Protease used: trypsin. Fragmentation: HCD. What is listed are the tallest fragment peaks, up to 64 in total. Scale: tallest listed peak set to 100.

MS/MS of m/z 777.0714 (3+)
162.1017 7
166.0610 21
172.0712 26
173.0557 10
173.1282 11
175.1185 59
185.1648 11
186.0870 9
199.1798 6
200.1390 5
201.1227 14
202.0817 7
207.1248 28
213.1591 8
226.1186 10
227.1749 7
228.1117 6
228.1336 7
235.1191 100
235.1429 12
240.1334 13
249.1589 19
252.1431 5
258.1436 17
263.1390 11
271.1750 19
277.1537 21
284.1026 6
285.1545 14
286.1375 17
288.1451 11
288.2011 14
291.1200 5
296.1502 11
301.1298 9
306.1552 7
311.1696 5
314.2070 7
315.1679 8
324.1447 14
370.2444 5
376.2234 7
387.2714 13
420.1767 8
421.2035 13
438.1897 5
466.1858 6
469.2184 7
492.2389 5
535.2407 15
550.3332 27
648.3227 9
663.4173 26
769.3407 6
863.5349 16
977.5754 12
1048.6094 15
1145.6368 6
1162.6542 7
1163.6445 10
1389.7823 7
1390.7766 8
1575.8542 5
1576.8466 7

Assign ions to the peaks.
b2 at 172.0712, y1 at 175.1185, y2-NH3 at 271.1750, b3 at 285.1545, y2 at 288.2011, int(APH) at 306.1552, int(SLL) at 314.2070, int(NSL) at 315.1679, y3-NH3 at 370.2444, int(LYV) at 376.2234, y3 at 387.2714, int(HWN) at 438.1897, int(YAPH) at 469.2184, int(PHWN) at 535.2407, y4 at 550.3332, y5 at 663.4173, y7 at 863.5349, y8 at 977.5754, y9 at 1048.6094, y10-NH3 at 1145.6368, y10 at 1162.6542

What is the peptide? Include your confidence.
NGIYAPHWNNNANSLLYVIR
Confidence: very likely, 90%